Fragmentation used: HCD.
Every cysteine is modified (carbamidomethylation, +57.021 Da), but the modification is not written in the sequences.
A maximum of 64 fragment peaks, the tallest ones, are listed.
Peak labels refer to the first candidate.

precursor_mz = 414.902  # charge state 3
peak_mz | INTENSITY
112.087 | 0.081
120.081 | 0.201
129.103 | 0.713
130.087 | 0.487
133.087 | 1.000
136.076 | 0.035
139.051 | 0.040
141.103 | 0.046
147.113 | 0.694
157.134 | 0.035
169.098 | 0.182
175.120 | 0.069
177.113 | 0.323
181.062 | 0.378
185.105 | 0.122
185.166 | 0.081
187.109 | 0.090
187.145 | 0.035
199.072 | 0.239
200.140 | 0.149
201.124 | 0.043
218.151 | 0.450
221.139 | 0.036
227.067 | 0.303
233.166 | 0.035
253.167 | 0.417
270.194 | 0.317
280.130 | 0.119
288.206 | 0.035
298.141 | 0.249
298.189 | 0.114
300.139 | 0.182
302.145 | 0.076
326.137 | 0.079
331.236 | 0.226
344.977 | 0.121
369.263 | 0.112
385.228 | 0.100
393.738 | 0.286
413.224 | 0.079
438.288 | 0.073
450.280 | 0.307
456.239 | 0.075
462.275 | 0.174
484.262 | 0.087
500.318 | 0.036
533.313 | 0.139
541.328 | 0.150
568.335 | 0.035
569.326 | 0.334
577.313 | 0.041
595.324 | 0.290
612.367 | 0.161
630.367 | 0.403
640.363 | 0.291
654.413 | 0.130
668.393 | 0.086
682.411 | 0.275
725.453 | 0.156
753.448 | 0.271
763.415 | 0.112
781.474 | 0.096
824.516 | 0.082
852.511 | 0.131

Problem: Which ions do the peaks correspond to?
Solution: y1 +K = 147.113; y2 +A = 218.151; y3 +L = 331.236; y4 +M = 462.275; y5 +A = 533.313; y6 +P = 630.367; y7^2+ +R = 393.738; y8^2+ +L = 450.280; y1-H2O = 129.103; y1-NH3 = 130.087; y2-H2O = 200.140; y2-NH3 = 201.124; y7-NH3^2+ = 385.228; b2-H2O = 227.067; b3-H2O = 326.137; b5-H2O = 595.324; b7-H2O = 763.415; internal PAM = 300.139; internal VLR = 369.263; internal PAML = 413.224; internal LRPA = 438.288; internal RPAM = 456.239; internal PAMLA = 484.262; R-NH3 immonium = 112.087

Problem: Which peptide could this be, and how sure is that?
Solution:
#1 EDVLRPAMLAK - very high, 99%

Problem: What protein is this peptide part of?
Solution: KIF-binding protein (KIFBP, Q96EK5), residues 537 to 547.